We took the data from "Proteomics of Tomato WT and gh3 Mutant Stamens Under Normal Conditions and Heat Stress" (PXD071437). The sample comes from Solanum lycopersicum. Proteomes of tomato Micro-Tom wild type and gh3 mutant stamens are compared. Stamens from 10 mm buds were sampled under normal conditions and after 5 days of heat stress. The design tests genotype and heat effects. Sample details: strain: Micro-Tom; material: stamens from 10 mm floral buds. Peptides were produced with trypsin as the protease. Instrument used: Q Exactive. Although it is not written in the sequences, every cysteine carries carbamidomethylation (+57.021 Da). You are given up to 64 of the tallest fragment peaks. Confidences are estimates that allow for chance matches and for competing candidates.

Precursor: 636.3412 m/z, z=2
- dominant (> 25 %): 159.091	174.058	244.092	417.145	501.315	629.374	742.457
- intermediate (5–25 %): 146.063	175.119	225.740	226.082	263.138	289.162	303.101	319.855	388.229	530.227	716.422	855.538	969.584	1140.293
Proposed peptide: [Acetyl]-MENLIQLVNR
Chance of being right: 0.99
Precursor mass error: -2.0 ppm
Intensity explained: 82%
Cleavages seen: 9 of 9
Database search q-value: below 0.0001
Taxon: Solanum lycopersicum
Neutral mass: 1270.668 Da
Stretches of unproven order: none
Fragment assignments:
175.119: y1
289.162: y2
388.229: y3
501.315: y4
629.374: y5
742.457: y6
855.538: y7
969.584: y8
174.058: b1
303.101: b2
417.145: b3
530.227: b4
146.063: a1
226.082: int EN-18
244.092: int EN